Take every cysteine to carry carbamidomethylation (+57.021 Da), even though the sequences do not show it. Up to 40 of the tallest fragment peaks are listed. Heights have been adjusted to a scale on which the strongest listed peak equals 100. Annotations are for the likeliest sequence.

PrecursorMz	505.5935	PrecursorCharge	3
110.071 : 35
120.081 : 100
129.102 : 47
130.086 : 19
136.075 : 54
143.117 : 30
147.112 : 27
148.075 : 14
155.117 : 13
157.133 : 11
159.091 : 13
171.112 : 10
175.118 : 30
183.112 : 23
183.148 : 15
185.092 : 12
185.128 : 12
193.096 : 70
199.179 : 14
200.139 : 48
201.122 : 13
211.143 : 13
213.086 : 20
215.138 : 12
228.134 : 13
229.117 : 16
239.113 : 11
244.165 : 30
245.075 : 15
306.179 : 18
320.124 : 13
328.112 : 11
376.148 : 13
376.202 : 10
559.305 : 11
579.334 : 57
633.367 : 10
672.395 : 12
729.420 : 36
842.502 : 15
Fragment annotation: imm. H 110.071, imm. F 120.081, y1-H2O 129.102, y1-NH3 130.086, y1 147.112, imm. W 159.091, y3++ 183.112, a2 201.122, b2 229.117
Top hit: IDELPSWTHAAFK (90%)
PTMs: none | Formula: C71H103N17O20 | Mass error: +1.4 ppm | Intensity explained: 31% | Bond coverage: 3 of 12 | Species: Phaeodactylum tricornutum | Precursor neutral mass: 1513.759 Da

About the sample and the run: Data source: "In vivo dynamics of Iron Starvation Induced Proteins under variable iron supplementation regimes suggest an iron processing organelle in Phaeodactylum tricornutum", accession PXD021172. The biological source of the sample is Phaeodactylum tricornutum. Conditions of this sample: material: cells. Protease: trypsin. Mass spectrometer: Q Exactive Plus.